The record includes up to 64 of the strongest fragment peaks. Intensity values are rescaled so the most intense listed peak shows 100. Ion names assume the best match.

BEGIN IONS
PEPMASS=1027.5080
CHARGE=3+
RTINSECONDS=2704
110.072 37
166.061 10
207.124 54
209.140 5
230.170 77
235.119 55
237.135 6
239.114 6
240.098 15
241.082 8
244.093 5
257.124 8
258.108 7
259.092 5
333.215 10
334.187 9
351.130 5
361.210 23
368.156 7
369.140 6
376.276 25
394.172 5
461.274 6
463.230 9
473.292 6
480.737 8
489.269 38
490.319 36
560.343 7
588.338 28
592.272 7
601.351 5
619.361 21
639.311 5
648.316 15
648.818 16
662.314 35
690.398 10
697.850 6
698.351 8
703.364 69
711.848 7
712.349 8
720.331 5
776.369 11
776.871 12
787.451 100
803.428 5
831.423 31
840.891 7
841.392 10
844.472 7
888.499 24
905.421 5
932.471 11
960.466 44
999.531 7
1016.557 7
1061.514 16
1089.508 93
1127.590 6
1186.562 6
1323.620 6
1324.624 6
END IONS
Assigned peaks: 376.276 (y1+), 490.319 (y2+), 619.361 (y3+), 690.398 (y4+), 787.451 (y5+), 888.499 (y6+), 1016.557 (y7+), 361.210 (b1+), 489.269 (b2+), 588.338 (b3+), 703.364 (b4+), 831.423 (b5+), 960.466 (b6+), 1089.508 (b7+), 1186.562 (b8+), 1323.620 (b9+), 662.314 (b9++), 711.848 (b10++), 776.369 (b11++), 840.891 (b12++), 473.292 (y2-NH3+), 601.351 (y3-H2O+), 999.531 (y7-NH3+), 1127.590 (y8-NH3+), 333.215 (a1+), 461.274 (a2+), 560.343 (a3+), 803.428 (a5+), 932.471 (a6+), 1061.514 (a7+), 207.124 (internal PH-CO), 209.140 (internal HV-CO), 235.119 (internal PH), 237.135 (internal HV), 240.098 (internal QE-H2O), 241.082 (internal EE-H2O), 244.093 (internal DQ), 257.124 (internal QQ), 258.108 (internal QE), 259.092 (internal EE), 334.187 (internal PHV), 463.230 (internal EPHV), 592.272 (internal PHVEE), 720.331 (internal PHVEEQ), 110.072 (H immonium), 230.170 (whole tag), 712.349 (b10++ isotope), 776.871 (b11++ isotope), 841.392 (b12++ isotope), 1324.624 (b9+ isotope)
Proposed sequence: [+229.1629]-MQVDQEEPHVEEQQQQTPAENK[+229.1629]
Confidence: high, 99%
Next best: n/a
Modified residues: a TMT 6/10/11-plex tag on the N-terminus and a TMT 6/10/11-plex tag on K22
Explained intensity: 91%
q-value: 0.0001
Protein's organism: Homo sapiens
Observed mass: 3079.502 Da
Order taken from the database: none

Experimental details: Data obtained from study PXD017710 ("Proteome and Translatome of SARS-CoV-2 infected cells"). Origin (species): Homo sapiens. Methanol/chloroform precipitation, urea lysis, LysC/trypsin digestion, C18 SepPak desalting, TMT labelling, pooling, high-pH reversed-phase fractionation (8 fractions); Q Exactive HF. The protein sample was treated with trypsin for digestion. Setup: Q Exactive HF, HCD.